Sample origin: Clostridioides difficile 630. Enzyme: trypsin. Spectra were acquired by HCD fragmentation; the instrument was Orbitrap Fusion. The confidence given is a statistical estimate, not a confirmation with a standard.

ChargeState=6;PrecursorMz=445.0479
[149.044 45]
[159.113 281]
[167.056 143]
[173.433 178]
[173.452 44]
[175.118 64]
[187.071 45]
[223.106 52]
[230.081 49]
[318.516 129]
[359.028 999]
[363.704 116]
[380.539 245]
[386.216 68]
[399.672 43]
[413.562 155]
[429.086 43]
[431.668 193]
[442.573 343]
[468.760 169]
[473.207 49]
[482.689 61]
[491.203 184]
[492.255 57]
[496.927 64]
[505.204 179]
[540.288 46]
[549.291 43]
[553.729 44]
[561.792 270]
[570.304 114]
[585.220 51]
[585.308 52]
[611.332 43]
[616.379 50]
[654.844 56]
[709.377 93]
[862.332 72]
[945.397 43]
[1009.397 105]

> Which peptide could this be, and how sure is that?
#1 YM[+15.9949]HHYNFPAYSVGEARPSRGPGR - 99%

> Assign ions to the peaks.
442.573: y13 3+, 561.792: y11-NH3 2+, 380.539: y11 3+, 431.668: b6 2+, 505.204: b7 2+, 468.760: y9-NH3 2+, 413.562: y12 3+, 318.516: y9 3+, 363.704: y7 2+, 570.304: y11 2+, 1009.397: b7, 709.377: y7-NH3, 862.332: b6, 386.216: y4, 175.118: y1, 496.927: y14 3+, 654.844: y13-NH3 2+, 585.220: b4, 187.071: int. GE, 553.729: b8 2+, 945.397: b7-CH4SO, 611.332: y6-H2O

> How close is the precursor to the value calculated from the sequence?
Error in ppm: +1.2 (calculated m/z 445.0473).